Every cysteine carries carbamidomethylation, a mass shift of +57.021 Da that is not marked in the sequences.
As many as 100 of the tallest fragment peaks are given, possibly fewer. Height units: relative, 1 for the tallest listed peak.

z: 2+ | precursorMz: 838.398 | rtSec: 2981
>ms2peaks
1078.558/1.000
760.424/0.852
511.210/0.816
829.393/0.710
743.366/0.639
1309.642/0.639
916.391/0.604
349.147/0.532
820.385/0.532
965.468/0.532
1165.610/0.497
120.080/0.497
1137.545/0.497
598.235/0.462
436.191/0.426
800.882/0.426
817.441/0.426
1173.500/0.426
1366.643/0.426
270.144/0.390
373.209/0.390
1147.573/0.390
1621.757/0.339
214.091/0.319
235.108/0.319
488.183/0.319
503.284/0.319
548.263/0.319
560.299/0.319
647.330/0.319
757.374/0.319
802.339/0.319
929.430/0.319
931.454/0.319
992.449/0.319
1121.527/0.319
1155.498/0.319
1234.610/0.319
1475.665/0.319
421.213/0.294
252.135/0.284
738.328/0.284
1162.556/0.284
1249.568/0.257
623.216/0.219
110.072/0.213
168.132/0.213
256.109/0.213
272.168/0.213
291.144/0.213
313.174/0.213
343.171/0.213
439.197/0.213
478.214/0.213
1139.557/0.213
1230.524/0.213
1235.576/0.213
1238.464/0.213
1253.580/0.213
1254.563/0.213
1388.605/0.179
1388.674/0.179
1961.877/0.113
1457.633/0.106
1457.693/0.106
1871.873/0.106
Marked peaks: 511.210 is y6 | 598.235 is y7 +S | 802.339 is y9 +GF | 916.391 is y11 +GG | 1173.500 is y14 +GSL | 1475.665 is y17 +SSK | 738.328 is y17^2 | 503.284 is b5 | 560.299 is b6 +G | 647.330 is b7 +S | 760.424 is b8 +L | 817.441 is b9 +G | 1078.558 is b12 +GGF | 1309.642 is b15 +SSG | 1366.643 is b16 +G | 757.374 is b17^2 +F | 800.882 is b18^2 +S | 349.147 is y4-18 | 1155.498 is y14-18 | 1457.693 is y17-18 | 270.144 is b3-18 | 1147.573 is b13-18 | 1234.610 is b14-18 | 1235.576 is b14-17 | 829.393 is parent-18^2 | 235.108 is int FS | 120.080 is imm. F
Candidate: ISSSKGSLGGGFSSGGFSG
Confidence in the match: 99%
Chemical formula: C71H110N20O27; Share of listed intensity explained: 52%; Backbone bonds with an ion: 13 of 18; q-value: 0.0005; Source protein: Keratin, type I cytoskeletal 10 (KRT10, P13645); Position in protein: 36-54; Precursor neutral mass: 1674.781 Da

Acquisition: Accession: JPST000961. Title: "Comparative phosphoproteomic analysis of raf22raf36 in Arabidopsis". Organism: Arabidopsis thaliana. The proteins underwent trypsin digestion. The instrument in this experiment was TripleTOF 5600.